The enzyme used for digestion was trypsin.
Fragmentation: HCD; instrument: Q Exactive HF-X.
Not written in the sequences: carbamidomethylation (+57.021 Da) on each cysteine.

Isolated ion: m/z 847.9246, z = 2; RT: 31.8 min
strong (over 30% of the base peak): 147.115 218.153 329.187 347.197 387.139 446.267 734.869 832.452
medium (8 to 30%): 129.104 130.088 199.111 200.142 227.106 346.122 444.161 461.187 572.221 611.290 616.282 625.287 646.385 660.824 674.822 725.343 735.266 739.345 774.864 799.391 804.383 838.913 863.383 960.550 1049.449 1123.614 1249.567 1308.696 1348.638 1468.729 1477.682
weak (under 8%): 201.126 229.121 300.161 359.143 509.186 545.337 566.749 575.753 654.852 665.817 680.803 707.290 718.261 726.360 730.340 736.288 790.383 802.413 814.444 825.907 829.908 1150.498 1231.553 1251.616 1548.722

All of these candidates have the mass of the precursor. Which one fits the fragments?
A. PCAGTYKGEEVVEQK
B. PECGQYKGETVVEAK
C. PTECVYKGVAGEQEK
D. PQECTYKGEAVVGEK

Chosen: B (PECGQYKGETVVEAK). b and y ions with a match: 4 for A, 30 for B, 5 for C and 4 for D.

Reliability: fairly confident
Labelled peaks: 218.153: y_2+; 734.869: y_13++; 347.197: y_3+; 832.452: y_8+; 446.267: y_4+; 329.187: y_3-H2O+; 387.139: b_3+; 147.115: y_1+; 572.221: b_5+; 129.104: y_1-H2O+; 227.106: b_2+; 960.550: y_9+; 1123.614: y_10+; 1348.638: b_12+; 1477.682: b_13+; 838.913: parent-H2O++; 799.391: y_14++; 863.383: b_7+; 739.345: b_13++; 1249.567: b_11+; 774.864: b_14++; 1308.696: y_12+; 199.111: a_2+; 625.287: b_11++; 1049.449: b_9+; 646.385: y_6+; 346.122: int CGQ; 130.088: y_1-NH3+; 200.142: y_2-H2O+; 616.282: b_11-H2O++; 674.822: b_12++; 1468.729: y_13+; 444.161: b_4+; 545.337: y_5+; 1548.722: b_14+; 359.143: a_3+; 1150.498: b_10+; 790.383: y_14-H2O++; 726.360: y_13-NH3++; 201.126: y_2-NH3+; 730.340: b_13-H2O++; 575.753: b_10++; 229.121: int VE; 718.261: b_6-NH3+; 1231.553: b_11-H2O+; 300.161: int VEA; 654.852: y_12++; 814.444: y_8-H2O+; 566.749: b_10-H2O++; 509.186: int CGQY; 665.817: b_12-H2O++